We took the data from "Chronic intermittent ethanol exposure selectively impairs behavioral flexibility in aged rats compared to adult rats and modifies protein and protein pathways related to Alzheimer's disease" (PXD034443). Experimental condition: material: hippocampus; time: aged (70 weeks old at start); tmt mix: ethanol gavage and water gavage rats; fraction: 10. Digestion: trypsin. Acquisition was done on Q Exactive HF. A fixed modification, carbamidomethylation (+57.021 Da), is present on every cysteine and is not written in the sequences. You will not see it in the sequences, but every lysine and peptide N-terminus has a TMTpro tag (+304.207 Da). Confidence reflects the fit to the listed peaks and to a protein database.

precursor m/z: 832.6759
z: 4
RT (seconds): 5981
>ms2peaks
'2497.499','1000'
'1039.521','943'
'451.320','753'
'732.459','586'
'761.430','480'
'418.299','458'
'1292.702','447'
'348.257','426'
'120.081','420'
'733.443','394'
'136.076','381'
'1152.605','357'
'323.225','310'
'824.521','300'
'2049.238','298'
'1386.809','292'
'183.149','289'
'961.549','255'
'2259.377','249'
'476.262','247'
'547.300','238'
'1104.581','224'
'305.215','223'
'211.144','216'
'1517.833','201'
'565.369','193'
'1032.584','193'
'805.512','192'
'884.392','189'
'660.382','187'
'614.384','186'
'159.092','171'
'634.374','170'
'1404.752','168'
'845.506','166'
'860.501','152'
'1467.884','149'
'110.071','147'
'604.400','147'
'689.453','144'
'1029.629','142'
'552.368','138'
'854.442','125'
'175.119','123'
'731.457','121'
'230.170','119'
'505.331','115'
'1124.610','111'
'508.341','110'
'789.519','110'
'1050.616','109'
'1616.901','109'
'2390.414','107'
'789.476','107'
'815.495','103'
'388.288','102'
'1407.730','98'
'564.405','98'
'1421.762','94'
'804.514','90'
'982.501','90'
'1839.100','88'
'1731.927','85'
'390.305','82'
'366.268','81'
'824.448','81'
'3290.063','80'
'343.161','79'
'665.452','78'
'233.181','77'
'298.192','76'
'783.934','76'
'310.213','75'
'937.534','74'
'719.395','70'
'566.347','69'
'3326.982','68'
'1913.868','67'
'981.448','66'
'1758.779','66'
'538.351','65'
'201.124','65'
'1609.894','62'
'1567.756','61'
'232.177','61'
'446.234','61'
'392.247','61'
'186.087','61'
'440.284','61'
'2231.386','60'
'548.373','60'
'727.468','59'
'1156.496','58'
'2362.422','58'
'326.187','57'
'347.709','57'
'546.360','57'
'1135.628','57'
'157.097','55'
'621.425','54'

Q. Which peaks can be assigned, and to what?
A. 175.12: y1+ +R, 476.26: y4+ +GPF, 547.30: y5+ +A, 660.38: y6+ +L, 761.43: y7+ +T, 860.50: y8+ +V, 961.55: y9+ +T, 1032.58: y10+ +A, 1292.70: y12+ +PY, 1407.73: y13+ +D, 1567.76: y14+ +C, 418.30: b1+ +I, 565.37: b2+ +F, 854.44: b4+ +EC, 982.50: b5+ +Q, 1039.52: b6+ +G, 1152.61: b7+ +L, 390.31: a1+, 1124.61: a7+, 310.21: int PIV, 120.08: imm. F, 136.08: imm. Y, 305.22: whole tag

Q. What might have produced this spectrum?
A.
1. IFECQGLPIVNGQCDPYATVTLAGPFR - 0.99

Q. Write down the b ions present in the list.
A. b1, b2, b4, b5, b6 and b7.

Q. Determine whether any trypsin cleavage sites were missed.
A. No site was missed.

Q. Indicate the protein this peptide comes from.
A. Ras GTPase-activating protein 3 (Rasa3, Q9QYJ2), residues 151 to 177.

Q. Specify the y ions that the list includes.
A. y1, y4, y5, y6, y7, y8, y9, y10, y12, y13 and y14.